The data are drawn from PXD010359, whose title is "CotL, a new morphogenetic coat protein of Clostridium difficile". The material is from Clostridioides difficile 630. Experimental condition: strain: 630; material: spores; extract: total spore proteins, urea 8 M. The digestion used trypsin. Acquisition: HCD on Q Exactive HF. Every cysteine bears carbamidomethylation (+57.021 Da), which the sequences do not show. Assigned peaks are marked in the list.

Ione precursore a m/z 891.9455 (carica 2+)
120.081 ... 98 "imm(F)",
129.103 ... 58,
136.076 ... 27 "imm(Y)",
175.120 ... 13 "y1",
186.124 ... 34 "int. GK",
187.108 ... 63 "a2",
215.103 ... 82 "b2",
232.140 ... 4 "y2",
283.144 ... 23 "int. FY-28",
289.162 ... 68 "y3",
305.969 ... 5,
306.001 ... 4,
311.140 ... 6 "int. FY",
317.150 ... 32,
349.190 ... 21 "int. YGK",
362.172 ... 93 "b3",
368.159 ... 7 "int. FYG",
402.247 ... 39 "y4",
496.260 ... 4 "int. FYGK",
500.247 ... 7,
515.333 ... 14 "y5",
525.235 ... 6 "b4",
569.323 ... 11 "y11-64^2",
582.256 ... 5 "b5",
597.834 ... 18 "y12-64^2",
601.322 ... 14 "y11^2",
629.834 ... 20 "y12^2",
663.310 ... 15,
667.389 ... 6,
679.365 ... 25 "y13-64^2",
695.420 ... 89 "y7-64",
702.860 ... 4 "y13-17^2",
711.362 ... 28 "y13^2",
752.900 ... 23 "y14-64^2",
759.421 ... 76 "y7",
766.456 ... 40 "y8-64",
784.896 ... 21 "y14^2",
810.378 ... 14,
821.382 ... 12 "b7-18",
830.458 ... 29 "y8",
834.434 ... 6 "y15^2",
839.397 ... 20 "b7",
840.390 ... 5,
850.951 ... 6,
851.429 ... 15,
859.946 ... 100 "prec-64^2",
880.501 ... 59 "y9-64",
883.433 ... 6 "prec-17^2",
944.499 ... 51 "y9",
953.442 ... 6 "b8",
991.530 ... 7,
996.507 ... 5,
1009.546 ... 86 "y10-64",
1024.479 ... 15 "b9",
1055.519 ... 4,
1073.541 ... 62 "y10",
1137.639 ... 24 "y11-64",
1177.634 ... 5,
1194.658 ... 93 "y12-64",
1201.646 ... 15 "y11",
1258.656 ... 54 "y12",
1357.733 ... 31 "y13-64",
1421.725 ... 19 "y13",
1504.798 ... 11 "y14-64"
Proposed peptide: DVFYGKENAPM[Oxidation]IIGGR, probability 0.99
Backbone bonds with an ion: 14 of 15
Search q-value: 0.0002
Neutral mass: 1781.876 Da
Residues whose order the peaks leave open: P10-M11